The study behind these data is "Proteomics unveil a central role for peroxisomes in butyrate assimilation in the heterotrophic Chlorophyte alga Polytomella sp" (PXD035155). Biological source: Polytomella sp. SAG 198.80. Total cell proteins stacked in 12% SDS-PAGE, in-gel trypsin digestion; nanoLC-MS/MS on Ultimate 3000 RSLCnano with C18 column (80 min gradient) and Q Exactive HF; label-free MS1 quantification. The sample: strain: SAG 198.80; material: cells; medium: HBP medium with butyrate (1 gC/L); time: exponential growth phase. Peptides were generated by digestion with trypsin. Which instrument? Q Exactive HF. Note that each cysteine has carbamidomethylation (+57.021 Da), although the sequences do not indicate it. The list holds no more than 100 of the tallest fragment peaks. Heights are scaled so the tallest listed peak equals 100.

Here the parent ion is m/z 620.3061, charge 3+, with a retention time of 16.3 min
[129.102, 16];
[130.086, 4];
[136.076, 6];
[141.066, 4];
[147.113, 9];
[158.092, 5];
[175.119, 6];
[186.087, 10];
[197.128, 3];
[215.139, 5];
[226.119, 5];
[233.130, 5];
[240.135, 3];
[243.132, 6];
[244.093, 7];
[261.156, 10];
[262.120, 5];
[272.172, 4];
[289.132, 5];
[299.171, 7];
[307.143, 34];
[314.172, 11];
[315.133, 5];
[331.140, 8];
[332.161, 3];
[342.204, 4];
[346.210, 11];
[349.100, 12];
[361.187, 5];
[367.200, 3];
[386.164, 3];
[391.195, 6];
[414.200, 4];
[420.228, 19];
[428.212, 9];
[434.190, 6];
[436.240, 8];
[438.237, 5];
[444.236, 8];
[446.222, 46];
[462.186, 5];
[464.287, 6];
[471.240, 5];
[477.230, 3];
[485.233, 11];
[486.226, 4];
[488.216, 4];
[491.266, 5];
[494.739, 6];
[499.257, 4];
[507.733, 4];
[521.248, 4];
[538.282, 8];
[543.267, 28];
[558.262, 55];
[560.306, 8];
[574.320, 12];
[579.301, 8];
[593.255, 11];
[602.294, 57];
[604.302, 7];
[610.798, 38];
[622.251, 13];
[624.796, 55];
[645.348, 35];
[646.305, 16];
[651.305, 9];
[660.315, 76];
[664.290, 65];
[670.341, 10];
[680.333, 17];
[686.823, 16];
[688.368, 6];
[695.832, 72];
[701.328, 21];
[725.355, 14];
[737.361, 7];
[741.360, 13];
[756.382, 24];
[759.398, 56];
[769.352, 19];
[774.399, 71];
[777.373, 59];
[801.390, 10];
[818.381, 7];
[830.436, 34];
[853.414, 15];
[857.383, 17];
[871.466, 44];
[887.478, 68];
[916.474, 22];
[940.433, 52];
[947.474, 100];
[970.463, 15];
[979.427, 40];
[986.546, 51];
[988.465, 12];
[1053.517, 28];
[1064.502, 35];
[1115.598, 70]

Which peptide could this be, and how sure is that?
ANDSNEIEVIEAKPSDK (confident)

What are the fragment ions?
y1-H2O (129.102) | y1-NH3 (130.086) | y1 (147.113) | a2 (158.092) | b2 (186.087) | y6-H2O^2 (314.172) | internal-IEV (342.204) | y4-H2O (428.212) | y8^2 (444.236) | y4 (446.222) | internal-EIEV (471.240) | y5 (574.320) | y6 (645.348) | y7-H2O (756.382) | y7 (774.399) | y8 (887.478) | y9 (986.546) | y10 (1115.598)
Probable second peptide in the scan: NALSQTFESNK (2+), giving y2 (261.156) | b3 (299.171) | y4 (477.230) | y8 (940.433) | y9 (1053.517)